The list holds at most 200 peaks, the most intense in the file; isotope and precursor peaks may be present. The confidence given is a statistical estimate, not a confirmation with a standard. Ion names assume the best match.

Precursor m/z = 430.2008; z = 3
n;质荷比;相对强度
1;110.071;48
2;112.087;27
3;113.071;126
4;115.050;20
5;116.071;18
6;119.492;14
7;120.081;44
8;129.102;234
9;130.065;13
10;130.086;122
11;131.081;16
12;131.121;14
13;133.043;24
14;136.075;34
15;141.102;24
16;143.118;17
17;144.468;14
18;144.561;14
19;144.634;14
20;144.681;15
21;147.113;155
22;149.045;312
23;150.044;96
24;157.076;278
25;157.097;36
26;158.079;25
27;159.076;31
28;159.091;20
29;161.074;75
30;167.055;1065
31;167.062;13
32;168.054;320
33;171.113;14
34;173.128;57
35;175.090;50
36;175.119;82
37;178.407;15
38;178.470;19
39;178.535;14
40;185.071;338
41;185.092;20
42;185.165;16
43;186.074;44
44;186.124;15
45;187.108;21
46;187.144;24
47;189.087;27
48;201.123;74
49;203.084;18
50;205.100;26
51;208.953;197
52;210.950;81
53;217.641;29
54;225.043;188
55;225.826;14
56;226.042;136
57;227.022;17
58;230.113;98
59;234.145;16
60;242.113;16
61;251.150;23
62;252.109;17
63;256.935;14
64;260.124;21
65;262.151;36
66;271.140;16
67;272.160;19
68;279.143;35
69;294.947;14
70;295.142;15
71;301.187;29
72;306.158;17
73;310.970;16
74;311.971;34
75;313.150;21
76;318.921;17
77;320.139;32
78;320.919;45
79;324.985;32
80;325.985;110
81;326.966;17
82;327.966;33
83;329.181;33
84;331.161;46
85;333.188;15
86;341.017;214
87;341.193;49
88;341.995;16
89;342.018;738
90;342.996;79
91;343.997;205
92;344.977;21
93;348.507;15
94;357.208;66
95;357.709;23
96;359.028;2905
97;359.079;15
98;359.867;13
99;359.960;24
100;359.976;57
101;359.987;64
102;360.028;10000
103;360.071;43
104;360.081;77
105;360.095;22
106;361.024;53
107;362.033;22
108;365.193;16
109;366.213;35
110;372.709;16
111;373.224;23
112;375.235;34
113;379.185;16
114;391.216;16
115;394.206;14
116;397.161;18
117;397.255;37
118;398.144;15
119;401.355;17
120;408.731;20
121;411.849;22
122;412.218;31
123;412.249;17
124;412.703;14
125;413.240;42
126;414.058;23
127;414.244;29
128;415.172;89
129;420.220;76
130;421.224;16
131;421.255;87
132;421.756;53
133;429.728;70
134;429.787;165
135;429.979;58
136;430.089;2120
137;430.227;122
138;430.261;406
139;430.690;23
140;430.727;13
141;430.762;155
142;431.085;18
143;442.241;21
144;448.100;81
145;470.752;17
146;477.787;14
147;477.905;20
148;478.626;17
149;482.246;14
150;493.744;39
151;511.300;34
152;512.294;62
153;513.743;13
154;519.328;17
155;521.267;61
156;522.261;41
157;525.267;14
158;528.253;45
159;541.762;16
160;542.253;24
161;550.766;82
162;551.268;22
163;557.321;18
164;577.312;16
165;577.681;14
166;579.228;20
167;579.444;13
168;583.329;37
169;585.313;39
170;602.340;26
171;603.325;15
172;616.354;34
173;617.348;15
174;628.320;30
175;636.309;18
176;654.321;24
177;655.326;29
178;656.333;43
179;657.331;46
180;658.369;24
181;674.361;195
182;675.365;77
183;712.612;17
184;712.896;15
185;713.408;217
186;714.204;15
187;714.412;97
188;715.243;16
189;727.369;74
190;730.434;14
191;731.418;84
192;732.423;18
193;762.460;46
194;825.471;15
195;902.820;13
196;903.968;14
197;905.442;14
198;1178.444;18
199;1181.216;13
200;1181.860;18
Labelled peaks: 175.119 y1 +R | 262.151 y2 +S | 375.235 y3 +L | 512.294 y4 +H | 583.329 y5 +A | 825.471 y6 +K(gg) | 413.240 y6^2 | 470.752 y7^2 +D | 550.766 y8^2 +C(cam) | 541.762 y8-H2O^2 | 542.253 y8-NH3^2 | 161.074 a2 | 110.071 immonium H | 112.087 immonium R-NH3 | 133.043 immonium C(cam) | 551.268 y8^2 13C
Sequence: GMC(cam)DK(gg)AHLSR, weak, 60%
Precursor neutral mass: 1287.581 Da

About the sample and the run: In terms of species, the sample is from Phaffia rhodozyma. The sample: strain: CBS 6938; genotype: wild type; material: cells; time: 12 h culture; extract: K-ε-GG ubiquitin remnant peptide enrichment. Enzymatic digestion was performed using trypsin. Instrument: Q Exactive HF-X, HCD.